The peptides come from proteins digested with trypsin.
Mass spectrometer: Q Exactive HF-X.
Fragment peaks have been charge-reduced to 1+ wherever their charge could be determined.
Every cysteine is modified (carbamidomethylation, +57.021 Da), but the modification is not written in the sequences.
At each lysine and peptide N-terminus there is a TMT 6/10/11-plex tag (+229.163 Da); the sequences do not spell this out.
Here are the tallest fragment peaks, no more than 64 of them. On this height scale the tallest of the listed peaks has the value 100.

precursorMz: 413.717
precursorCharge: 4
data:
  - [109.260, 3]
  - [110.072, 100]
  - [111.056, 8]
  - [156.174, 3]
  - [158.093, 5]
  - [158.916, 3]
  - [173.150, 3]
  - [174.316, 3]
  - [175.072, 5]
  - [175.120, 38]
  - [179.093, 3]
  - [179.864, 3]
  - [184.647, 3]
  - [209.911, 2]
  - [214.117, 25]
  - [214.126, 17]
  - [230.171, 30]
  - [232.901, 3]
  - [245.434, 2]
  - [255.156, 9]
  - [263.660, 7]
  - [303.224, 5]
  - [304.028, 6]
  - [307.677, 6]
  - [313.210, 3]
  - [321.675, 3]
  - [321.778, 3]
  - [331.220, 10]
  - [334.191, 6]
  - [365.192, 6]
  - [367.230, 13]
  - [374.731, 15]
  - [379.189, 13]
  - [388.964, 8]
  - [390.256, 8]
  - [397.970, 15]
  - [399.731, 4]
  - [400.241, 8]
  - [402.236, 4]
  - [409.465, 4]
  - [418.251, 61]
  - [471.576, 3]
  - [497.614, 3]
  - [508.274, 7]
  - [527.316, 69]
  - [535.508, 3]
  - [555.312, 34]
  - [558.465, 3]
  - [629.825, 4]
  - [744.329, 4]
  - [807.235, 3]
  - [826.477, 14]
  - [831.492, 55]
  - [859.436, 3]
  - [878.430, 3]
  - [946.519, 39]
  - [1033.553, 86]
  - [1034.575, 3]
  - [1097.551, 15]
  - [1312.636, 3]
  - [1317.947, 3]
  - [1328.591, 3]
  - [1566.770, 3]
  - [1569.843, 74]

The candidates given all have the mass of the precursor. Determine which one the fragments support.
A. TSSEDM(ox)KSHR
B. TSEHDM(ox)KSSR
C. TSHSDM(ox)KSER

The answer is TSHSDM(ox)KSER, option C. b and y ion matches: 3 for A, 3 for B and 8 for C.

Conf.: very strong, 99%
Peak identities:
y1: 175.120
y4++: 374.731
y7: 1097.551
b1: 331.220
b2: 418.251
b3: 555.312
b4++: 321.675
b5++: 379.189
y1-NH3: 158.093
y5-CH4SO: 831.492
y6-CH4SO: 946.519
y7-CH4SO: 1033.553
b2-H2O: 400.241
a1: 303.224
a2: 390.256
a3: 527.316
precursor-NH3++++: 409.465
immonium H: 110.072
intact tag: 230.171